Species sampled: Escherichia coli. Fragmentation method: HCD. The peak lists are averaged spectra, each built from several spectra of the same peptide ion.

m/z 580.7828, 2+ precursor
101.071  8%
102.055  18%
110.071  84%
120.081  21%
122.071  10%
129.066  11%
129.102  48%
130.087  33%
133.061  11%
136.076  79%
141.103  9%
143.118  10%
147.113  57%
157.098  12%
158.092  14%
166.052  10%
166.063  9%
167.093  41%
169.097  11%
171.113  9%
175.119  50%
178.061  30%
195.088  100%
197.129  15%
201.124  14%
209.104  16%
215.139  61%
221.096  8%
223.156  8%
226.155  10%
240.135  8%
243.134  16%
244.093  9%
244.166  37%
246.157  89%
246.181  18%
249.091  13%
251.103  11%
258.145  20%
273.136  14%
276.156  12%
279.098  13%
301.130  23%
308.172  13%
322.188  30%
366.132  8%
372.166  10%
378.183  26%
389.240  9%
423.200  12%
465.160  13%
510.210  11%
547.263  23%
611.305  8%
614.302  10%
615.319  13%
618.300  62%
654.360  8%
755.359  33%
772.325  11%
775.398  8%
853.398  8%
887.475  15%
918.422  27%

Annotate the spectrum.
147.11 [y1 +K] | 276.16 [y2 +E] | 389.24 [y3 +L] | 853.40 [y7] | 195.09 [b2 +GH] | 308.17 [b3 +I] | 423.20 [b4 +D] | 772.33 [b7 +YAD] | 129.10 [y1-H2O] | 130.09 [y1-NH3] | 258.15 [y2-H2O] | 167.09 [a2] | 465.16 [int(DYAD)] | 102.06 [imm E] | 110.07 [imm H] | 136.08 [imm Y]

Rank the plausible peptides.
GHIDYADLEK
Conf.: firm, 99%
Alternative assignments: none close

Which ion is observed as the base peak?
Peak at m/z 195.088, assigned b2: the first 2 residues (GH), charge 1+.

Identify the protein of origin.
Serine hydroxymethyltransferase (glyA, P0A825), residues 151 to 160.